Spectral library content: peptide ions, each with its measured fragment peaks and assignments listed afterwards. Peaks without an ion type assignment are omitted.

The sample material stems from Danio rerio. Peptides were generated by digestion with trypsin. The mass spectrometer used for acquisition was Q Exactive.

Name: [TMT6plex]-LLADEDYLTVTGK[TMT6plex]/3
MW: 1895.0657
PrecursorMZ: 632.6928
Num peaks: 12
136.08 47 imm(Y)
230.17 27 tag ion
343.25 22 b(1)
376.28 17 y(1)
433.30 40 y(2)
456.34 7 b(2)
527.38 9 b(3)
534.35 50 y(3)
642.40 32 b(4)
734.46 7 y(5)
886.47 100 b(6)
1049.54 11 b(7)
Chance of being right: 99%

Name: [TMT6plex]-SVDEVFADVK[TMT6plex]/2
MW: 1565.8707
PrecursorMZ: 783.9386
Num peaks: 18
120.08 10 imm(F)
230.17 100 tag ion
289.21 11 a(1)
317.20 37 b(1)
376.28 54 y(1)
416.27 8 b(2)
475.34 53 y(2)
531.30 61 b(3)
590.37 9 y(3)
632.35 7 a(4)
660.34 48 b(4)
661.41 8 y(4)
759.41 32 b(5)
808.48 10 y(5)
878.48 8 a(6)
906.48 18 b(6)
1036.58 7 y(7)
1092.54 9 b(8)
Chance of being right: 99%